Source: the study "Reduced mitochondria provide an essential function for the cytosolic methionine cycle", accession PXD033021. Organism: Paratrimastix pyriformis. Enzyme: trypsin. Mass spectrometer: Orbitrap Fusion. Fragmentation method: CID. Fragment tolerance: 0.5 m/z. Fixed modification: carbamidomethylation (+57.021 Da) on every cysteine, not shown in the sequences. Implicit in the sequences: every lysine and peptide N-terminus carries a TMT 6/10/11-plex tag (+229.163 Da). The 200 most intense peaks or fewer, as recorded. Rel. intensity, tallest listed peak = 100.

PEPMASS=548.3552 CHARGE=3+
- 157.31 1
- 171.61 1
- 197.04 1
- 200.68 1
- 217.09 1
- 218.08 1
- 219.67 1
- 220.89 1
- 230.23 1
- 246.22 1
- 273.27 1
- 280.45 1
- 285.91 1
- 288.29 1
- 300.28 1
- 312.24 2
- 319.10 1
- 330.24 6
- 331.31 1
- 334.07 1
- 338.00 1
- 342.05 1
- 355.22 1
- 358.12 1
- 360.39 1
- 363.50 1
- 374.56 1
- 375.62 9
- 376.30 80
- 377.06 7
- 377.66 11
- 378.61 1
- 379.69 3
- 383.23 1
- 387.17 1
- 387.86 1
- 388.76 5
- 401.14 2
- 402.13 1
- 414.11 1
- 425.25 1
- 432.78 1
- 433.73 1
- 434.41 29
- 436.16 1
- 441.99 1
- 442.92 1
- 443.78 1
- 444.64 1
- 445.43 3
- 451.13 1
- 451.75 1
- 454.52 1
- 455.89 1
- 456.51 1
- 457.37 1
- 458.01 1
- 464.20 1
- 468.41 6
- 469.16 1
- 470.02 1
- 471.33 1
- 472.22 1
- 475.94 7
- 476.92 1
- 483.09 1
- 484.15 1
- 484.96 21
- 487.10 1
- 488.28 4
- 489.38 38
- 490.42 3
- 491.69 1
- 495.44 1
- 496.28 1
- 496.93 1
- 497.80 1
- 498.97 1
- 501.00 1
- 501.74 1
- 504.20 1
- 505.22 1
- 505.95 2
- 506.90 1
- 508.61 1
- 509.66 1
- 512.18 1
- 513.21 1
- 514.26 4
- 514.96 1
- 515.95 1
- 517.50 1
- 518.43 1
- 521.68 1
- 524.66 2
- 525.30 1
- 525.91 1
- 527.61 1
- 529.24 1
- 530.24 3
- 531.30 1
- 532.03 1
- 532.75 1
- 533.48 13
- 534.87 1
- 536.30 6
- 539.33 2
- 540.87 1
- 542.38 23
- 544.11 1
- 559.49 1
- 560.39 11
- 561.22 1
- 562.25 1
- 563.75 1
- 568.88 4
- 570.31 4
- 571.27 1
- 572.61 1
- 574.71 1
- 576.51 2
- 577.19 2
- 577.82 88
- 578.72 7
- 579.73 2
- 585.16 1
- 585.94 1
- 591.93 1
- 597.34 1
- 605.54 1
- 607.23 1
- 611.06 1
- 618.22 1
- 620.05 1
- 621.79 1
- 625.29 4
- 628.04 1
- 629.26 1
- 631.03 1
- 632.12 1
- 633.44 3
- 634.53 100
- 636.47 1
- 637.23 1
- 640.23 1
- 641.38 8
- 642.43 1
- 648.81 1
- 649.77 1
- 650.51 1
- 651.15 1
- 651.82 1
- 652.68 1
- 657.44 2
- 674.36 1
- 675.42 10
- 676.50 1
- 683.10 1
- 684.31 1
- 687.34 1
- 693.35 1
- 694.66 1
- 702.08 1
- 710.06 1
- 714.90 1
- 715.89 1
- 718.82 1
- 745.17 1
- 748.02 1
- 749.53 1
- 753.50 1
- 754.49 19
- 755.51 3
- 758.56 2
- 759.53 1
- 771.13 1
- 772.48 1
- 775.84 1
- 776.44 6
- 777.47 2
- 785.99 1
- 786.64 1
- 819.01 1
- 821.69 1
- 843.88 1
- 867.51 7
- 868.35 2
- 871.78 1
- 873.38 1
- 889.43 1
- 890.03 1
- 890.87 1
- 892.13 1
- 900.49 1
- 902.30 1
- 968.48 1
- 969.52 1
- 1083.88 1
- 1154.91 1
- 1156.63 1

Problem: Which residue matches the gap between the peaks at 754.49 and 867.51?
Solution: Observed 113.02, residue mass 113.08, matched to leucine or isoleucine (L/I).

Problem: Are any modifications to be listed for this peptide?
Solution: Nope.

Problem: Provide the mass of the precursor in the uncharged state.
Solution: Computed: 1642.044 Da. Method: (m/z − 1.00728) × 3.

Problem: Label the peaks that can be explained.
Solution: 634.53 -> b10^2+ | 577.82 -> b9^2+ | 376.30 -> y1 | 489.38 -> y2 | 434.41 -> b6^2+ | 484.96 -> b7^2+ | 754.49 -> b5 | 533.48 -> b8-H2O^2+ | 377.66 -> b5^2+ | 560.39 -> y3 | 675.42 -> y4 | 641.38 -> b4 | 475.94 -> b7-H2O^2+ | 867.51 -> b6 | 776.44 -> y5 | 330.24 -> a1 | 388.76 -> y5^2+ | 625.29 -> b10-H2O^2+ | 568.88 -> b9-H2O^2+ | 570.31 -> b3 | 490.42 -> y2 isotope | 445.43 -> y6^2+ | 755.51 -> b5 isotope | 379.69 -> y5-H2O^2+ | 868.35 -> b6 isotope | 777.47 -> y5 isotope | 561.22 -> y3 isotope | 571.27 -> b3 isotope | 676.50 -> y4 isotope | 642.43 -> b4 isotope

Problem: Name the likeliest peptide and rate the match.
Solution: QLVAILTDALK
Probability correct: 0.99